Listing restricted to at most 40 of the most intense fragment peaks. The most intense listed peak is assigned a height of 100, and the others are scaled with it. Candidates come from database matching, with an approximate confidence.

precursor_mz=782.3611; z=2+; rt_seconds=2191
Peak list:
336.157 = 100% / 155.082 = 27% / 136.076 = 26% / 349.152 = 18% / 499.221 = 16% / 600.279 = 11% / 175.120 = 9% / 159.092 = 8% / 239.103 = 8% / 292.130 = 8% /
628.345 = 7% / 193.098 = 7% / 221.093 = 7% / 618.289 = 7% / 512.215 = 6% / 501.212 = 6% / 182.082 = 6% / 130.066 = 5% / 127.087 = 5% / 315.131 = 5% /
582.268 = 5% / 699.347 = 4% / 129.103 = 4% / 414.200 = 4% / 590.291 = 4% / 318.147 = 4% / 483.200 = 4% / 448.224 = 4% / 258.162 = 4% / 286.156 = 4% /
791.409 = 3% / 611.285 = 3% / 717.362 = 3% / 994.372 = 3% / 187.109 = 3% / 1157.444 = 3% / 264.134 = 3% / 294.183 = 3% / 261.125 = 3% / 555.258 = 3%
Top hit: VSSGTWVGYQYPGY [confident]
Calculated mass: 1562.7042 Da; Mass error: +2.2 ppm; Share of listed intensity explained: 80%; Bonds covered: 7 of 13; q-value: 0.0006; Peptide ends: one end was not made by the enzyme
Fragment annotation:
127.087  internal PG-CO
136.076  imm(Y)
155.082  internal PG
159.092  imm(W)
182.082  y1
187.109  b2
221.093  y2-H2O
239.103  y2
258.162  internal WV-CO
261.125  internal YP
264.134  internal YQ-CO
286.156  internal WV
292.130  internal YQ
318.147  y3-H2O
336.157  y3
349.152  internal GYQ
414.200  b5-H2O
448.224  internal VGYQ
499.221  y4
512.215  internal GYQY
590.291  a6
600.279  b6-H2O
618.289  b6
699.347  b7-H2O
717.362  b7

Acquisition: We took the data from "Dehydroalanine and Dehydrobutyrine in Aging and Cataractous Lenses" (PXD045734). Sample species: Homo sapiens. Sample details: material: lens fiber cells; extract: urea-insoluble fraction. The digesting enzyme was trypsin. Instrument: Q Exactive, HCD.